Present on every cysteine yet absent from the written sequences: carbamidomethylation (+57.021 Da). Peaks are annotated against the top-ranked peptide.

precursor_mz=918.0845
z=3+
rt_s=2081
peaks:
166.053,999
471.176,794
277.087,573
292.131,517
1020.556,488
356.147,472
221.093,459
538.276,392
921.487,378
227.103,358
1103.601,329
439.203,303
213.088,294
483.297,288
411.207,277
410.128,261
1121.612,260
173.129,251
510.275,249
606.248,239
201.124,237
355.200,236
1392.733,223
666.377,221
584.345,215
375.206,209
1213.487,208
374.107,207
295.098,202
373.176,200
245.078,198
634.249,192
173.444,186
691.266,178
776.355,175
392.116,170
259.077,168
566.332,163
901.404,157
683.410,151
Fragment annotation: 166.053 [y1], 295.098 [y2], 410.128 [y3], 1213.487 [y10], 221.093 [b2], 292.131 [b3], 439.203 [b4], 538.276 [b5], 666.377 [b6], 921.487 [b9], 1020.556 [b10], 1121.612 [b11], 1392.733 [b14], 277.087 [y2-H2O], 392.116 [y3-H2O], 1103.601 [b11-H2O], 411.207 [a4], 510.275 [a5], 173.129 [int. VT-CO], 201.124 [int. VT], 227.103 [int. PE], 245.078 [int. ED], 355.200 [int. PSAV], 356.147 [int. PEE], 373.176 [int. TVGD], 375.206 [int. GAFV], 471.176 [int. PEED], 691.266 [int. PEEDYG]
Top hit: YGAFVKPSAVTVGDFPEEDYGLDEM[Oxidation] (90%)
Chemical formula: C124H178N26O43S; Intensity explained: 80%; Neutral mass: 2751.232 Da

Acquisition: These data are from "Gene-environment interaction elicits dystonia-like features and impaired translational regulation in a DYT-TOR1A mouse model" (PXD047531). The biological source of the sample is Mus musculus. Sample conditions: material: cerebral cortex; treatment: naive (no nerve injury); fraction: 5. Protein digestion was performed with trypsin. The fragmentation method was HCD, and the measurements were made on Orbitrap Fusion.